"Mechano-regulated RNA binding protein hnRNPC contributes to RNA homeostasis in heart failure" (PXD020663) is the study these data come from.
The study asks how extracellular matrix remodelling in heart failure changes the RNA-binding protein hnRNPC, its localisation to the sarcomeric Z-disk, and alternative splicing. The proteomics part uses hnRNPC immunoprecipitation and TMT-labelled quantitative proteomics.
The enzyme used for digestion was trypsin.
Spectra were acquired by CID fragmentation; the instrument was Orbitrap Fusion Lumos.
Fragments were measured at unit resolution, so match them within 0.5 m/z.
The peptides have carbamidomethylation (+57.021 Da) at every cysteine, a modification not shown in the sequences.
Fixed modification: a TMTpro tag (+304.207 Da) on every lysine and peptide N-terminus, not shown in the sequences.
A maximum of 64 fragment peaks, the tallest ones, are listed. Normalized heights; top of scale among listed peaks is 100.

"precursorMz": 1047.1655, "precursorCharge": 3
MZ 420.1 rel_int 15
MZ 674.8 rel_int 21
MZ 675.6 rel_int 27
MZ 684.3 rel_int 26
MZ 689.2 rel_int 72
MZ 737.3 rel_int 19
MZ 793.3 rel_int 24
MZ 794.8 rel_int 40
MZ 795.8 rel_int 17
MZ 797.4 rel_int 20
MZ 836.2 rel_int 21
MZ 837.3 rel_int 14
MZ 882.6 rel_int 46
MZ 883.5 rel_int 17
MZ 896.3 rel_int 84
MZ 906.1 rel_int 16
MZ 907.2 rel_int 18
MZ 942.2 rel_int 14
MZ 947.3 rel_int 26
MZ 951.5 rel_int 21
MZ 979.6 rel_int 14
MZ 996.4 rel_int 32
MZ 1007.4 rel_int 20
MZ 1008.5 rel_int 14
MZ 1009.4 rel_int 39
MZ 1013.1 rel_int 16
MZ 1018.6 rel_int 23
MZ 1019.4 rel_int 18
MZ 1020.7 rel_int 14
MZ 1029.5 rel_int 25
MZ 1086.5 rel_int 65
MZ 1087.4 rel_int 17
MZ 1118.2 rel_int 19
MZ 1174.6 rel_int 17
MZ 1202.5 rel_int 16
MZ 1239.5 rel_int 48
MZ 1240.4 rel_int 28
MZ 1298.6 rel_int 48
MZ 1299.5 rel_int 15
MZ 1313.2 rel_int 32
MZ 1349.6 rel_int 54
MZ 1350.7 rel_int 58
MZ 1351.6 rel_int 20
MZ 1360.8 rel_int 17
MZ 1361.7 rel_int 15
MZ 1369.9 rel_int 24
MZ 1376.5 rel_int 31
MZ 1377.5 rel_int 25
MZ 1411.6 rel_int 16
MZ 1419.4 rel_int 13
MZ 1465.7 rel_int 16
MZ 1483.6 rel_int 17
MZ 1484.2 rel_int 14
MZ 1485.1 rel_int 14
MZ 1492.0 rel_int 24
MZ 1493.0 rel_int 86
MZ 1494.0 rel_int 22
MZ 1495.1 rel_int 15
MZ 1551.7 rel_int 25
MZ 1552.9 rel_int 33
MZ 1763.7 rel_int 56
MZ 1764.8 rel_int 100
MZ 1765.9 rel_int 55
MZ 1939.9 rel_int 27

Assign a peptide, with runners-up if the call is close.
DSMVVCWGHPDSDGGSEIINYIVER
Probability: 99%

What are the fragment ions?
m/z 793.3: y6+
m/z 1349.6: y12+
m/z 675.6: y12++
m/z 1551.7: y14+
m/z 1763.7: y16+
m/z 882.6: y16++
m/z 979.6: y18++
m/z 1202.5: y21++
m/z 420.1: b1+
m/z 737.3: b4+
m/z 1239.5: b8+
m/z 1376.5: b9+
m/z 689.2: b9++
m/z 794.8: b11++
m/z 896.3: b13++
m/z 1483.6: b24++
m/z 996.4: b6+ or b16++
m/z 1240.4: b8+ isotope
m/z 1350.7: y12+ isotope
m/z 1377.5: b9+ isotope